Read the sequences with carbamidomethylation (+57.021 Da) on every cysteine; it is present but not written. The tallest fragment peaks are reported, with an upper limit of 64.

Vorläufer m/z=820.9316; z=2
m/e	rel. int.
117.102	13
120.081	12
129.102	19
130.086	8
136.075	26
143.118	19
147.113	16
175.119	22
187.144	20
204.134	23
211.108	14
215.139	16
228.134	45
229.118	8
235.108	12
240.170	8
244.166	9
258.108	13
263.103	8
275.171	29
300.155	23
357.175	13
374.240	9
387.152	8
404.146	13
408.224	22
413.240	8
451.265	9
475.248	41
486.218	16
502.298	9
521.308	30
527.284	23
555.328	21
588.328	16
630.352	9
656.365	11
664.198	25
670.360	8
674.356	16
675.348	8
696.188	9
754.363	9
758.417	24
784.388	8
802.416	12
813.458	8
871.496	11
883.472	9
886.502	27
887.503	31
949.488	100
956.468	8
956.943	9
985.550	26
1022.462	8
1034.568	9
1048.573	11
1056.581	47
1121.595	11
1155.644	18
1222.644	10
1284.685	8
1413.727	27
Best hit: VQEQ(deam)VANIQQQVAGK
Reliability: 99%
Next best: none
Modified residues: deamidation on Q4
Elemental formula: C69H117N21O25
Precursor error: -2.6 ppm
Matched intensity: 36%
Cleavages seen: 13 of 14
Order not shown by the fragments: V1-Q2
Assignments: 1056.581 [y10], 228.134 [b2], 275.171 [y3], 1413.727 [y13], 985.550 [y9], 758.417 [y7], 300.155 [internal-Q(deam)VA], 204.134 [y2], 129.102 [y1-H2O], 1155.644 [y11], 147.113 [y1], 486.218 [b4], 211.108 [b2-NH3], 357.175 [b3], 871.496 [y8], 374.240 [y4], 502.298 [y5], 630.352 [y6], 387.152 [internal-QEQ(deam)], 1284.685 [y12], 130.086 [y1-NH3]

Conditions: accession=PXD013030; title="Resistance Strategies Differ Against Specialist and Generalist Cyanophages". The sample: organism: Synechococcus; treatment: cyanophage infection. Digestion protease: trypsin. Fragment spectra were generated by HCD and measured on Q Exactive.